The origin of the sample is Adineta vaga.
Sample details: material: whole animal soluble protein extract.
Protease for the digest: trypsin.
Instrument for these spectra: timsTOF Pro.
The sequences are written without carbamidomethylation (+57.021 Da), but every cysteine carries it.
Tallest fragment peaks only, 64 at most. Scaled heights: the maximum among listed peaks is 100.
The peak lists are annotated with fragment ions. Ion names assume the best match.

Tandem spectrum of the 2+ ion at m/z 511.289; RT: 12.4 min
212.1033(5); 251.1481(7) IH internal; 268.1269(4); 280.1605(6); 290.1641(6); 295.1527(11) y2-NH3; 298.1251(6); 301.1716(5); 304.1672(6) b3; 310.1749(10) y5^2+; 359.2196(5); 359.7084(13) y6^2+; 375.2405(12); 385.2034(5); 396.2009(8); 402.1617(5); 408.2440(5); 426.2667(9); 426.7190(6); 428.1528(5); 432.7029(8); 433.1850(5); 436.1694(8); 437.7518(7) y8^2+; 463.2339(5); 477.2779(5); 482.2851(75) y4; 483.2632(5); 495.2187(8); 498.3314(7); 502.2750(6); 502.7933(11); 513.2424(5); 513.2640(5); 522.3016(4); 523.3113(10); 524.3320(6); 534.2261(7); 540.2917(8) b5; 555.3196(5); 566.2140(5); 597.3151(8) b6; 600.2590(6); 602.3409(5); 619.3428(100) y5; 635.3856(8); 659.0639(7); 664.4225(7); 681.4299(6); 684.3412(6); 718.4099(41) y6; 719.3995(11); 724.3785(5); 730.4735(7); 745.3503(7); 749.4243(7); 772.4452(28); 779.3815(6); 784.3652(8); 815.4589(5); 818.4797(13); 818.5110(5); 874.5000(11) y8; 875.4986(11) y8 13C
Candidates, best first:
* FGVVHGIHR (0.99)
Modified residues: none
Formula: C47H72N16O10
Calculated mass: 1020.5617 Da
Share of listed intensity explained: 47%
Bonds covered: 5 of 8
Order not fixed by the main ion series: G2-V3, I7-R9